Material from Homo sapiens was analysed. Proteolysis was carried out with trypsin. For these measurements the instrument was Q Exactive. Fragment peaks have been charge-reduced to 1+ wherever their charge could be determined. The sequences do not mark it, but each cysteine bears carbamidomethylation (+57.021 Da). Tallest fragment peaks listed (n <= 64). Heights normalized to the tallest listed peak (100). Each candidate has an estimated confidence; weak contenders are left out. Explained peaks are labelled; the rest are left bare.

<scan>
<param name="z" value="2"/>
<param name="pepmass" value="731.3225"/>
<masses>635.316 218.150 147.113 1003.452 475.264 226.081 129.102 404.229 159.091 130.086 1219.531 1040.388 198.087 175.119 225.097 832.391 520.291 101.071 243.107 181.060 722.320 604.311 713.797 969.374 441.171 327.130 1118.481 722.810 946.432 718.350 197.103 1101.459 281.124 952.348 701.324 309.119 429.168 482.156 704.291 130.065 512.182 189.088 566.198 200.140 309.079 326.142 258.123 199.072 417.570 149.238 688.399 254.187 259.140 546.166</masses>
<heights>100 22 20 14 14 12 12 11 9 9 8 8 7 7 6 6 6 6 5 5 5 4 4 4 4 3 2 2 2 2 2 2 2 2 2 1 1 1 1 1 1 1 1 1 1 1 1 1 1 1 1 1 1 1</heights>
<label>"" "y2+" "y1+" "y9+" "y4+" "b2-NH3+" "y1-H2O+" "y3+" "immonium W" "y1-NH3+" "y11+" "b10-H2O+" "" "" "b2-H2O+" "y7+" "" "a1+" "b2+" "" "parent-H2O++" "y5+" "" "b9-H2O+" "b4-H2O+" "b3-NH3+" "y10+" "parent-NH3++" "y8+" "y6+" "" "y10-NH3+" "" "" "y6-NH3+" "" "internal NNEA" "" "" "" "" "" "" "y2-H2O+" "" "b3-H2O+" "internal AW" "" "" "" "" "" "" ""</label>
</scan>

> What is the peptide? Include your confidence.
QNTDGNNNEAWAK
Confidence in the match: 99%
Other candidates: n/a

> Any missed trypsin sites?
None.